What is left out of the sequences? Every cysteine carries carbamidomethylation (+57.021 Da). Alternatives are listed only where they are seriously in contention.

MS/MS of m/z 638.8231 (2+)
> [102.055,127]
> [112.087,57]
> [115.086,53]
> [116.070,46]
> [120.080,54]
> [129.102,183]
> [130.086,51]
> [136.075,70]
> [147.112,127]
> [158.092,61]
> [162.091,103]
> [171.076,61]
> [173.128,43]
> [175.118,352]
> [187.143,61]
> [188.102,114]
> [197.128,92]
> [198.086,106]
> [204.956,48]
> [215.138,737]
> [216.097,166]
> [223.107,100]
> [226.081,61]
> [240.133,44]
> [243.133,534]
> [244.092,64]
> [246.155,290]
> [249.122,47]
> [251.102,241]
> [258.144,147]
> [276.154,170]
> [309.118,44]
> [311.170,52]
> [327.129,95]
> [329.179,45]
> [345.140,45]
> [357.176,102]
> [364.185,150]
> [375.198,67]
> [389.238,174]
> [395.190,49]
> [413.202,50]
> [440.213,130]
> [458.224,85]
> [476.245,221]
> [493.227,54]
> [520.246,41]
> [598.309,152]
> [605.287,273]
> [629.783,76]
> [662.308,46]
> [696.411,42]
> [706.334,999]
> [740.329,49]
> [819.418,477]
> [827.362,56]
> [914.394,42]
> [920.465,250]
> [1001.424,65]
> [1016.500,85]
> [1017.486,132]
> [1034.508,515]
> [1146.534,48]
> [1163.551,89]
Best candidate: LENTLTETEAR (prob. 0.99)
Monoisotopic mass: 1275.6307 Da
Precursor mass error: +0.8 ppm
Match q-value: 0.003
Neutral mass: 1275.632 Da
Peptide ends: one end was not made by the enzyme
Stretches of unproven order: none
Interpreted peaks: 175.118 = y1 | 246.155 = y2 | 375.198 = y3 | 476.245 = y4 | 605.287 = y5 | 706.334 = y6 | 819.418 = y7 | 920.465 = y8 | 1034.508 = y9 | 1163.551 = y10 | 243.133 = b2 | 357.176 = b3 | 458.224 = b4 | 158.092 = y1-NH3 | 1016.500 = y9-H2O | 1017.486 = y9-NH3 | 1146.534 = y10-NH3 | 440.213 = b4-H2O | 215.138 = a2 | 329.179 = a3 | 188.102 = internal-NT-CO | 198.086 = internal-NT-H2O | 216.097 = internal-NT | 226.081 = internal-EN-H2O | 244.092 = internal-EN | 327.129 = internal-ENT-H2O | 345.140 = internal-ENT | 102.055 = E immonium | 112.087 = R-NH3 immonium

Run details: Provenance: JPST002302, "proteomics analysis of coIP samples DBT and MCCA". Sample species: Mus musculus. Conditions of this sample: genotype: wild type; treatment: anti-MCCA antibody pull-down. Peptides were generated by digestion with trypsin. Spectra were recorded on Q Exactive using HCD fragmentation.